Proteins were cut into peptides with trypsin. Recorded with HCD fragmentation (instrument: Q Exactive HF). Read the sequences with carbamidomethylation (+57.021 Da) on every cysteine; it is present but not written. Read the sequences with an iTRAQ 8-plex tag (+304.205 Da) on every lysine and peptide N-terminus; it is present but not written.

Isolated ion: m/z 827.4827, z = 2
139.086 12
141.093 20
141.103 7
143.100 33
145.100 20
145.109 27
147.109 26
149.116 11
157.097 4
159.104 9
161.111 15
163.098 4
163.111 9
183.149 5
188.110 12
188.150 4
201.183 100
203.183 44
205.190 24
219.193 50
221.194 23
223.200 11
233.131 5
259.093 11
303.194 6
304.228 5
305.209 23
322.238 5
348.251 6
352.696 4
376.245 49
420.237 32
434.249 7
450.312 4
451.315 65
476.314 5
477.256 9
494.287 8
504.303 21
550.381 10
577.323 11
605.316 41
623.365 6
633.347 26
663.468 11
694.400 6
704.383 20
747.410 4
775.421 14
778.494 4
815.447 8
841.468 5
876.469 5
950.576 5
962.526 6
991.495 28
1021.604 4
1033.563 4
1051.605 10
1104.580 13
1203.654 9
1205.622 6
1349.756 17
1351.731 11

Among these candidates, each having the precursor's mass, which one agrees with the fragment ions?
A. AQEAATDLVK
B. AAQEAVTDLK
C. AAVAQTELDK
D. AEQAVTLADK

Answer: A

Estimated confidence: 99%
Annotated peaks: 451.315 [y1], 376.245 [b1], 991.495 [b7], 633.347 [b3], 305.209 [cleaved tag], 504.303 [b2], 704.383 [b4], 775.421 [b5], 1104.580 [b8], 663.468 [y3], 550.381 [y2], 1203.654 [b9], 348.251 [a1], 876.469 [b6], 476.314 [a2], 950.576 [y6], 1021.604 [y7], 778.494 [y4]